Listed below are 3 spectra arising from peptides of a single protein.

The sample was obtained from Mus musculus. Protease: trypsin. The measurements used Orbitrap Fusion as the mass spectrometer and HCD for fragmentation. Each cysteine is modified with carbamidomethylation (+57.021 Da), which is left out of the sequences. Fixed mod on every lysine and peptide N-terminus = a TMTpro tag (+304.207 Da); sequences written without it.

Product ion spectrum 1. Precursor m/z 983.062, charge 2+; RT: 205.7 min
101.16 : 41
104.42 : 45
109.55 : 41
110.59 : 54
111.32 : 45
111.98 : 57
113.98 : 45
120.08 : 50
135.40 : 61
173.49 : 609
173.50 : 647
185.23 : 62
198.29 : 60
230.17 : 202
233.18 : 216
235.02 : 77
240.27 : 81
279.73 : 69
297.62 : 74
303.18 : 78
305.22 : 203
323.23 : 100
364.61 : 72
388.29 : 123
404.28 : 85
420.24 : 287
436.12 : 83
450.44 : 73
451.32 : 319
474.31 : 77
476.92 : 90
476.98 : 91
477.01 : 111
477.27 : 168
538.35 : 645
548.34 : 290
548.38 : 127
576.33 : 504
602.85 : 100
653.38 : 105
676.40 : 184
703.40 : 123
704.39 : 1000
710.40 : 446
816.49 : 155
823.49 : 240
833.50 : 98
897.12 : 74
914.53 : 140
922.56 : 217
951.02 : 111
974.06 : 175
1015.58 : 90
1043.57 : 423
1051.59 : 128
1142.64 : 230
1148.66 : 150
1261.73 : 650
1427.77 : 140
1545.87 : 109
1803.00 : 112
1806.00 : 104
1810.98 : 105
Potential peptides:
- DGVQPLEVLGDSK (prob. 0.99)
Ion assignments:
305.22	tag ion
420.24	b1
451.32	y1
477.27	b2
538.35	y2
548.34	a3
576.33	b3
653.38	y3
676.40	a4
704.39	b4
710.40	y4
823.49	y5
914.53	b6
922.56	y6
974.06	prec-H2O++
1015.58	a7
1043.57	b7
1142.64	b8
1261.73	y9
1427.77	b11
1545.87	y12

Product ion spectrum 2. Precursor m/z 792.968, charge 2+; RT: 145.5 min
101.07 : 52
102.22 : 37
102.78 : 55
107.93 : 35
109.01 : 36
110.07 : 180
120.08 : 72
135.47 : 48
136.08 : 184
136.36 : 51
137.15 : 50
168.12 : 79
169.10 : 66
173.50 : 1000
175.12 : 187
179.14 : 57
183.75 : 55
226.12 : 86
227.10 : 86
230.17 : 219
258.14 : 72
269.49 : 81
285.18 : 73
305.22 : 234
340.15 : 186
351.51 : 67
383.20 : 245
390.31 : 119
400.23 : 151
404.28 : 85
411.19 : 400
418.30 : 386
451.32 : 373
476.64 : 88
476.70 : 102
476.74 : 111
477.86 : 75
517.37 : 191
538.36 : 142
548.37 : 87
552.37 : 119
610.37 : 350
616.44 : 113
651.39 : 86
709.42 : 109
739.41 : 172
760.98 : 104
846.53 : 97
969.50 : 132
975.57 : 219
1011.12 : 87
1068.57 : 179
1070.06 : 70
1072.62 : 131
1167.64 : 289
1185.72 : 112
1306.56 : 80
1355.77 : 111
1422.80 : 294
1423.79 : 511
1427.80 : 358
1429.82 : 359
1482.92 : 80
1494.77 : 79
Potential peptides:
- LVVTEEPIPQR (prob. 0.99)
Ion assignments:
101.07	immonium Q
175.12	y1
305.22	tag ion
383.20	y3-NH3
390.31	a1
400.23	y3
418.30	b1
476.74	y8-NH3++
517.37	b2
610.37	y5
616.44	b3
739.41	y6
846.53	b5
969.50	y8
975.57	b6
1068.57	y9
1072.62	b7
1167.64	y10
1185.72	b8

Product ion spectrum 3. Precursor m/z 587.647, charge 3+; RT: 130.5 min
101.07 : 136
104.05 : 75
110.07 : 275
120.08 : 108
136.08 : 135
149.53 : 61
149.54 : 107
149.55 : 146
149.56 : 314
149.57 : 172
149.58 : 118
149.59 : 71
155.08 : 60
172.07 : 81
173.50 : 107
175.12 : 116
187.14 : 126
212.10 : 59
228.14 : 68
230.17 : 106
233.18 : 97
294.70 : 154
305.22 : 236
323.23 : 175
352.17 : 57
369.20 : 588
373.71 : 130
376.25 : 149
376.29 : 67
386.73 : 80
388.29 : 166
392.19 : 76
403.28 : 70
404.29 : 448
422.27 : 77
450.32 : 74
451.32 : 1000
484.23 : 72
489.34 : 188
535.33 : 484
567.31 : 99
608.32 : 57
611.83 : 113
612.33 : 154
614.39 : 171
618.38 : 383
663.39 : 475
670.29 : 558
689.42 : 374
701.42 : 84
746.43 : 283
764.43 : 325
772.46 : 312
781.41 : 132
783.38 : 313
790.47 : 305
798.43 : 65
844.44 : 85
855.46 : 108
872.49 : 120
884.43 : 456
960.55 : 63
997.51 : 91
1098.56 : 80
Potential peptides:
- VMQTLTLGEDHGR (prob. 0.99)
Ion assignments:
101.07	immonium Q
104.05	immonium M
110.07	immonium H
175.12	y1
305.22	tag ion
352.17	y3-NH3
369.20	y3
376.29	a1
392.19	y7++
404.29	b1
484.23	y4
535.33	b2
663.39	b3
670.29	y6
746.43	b4-H2O
764.43	b4
783.38	y7
884.43	y8
960.55	b6-H2O
997.51	y9
1098.56	y10

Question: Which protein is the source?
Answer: Proliferation marker protein Ki-67 (Mki67, E9PVX6).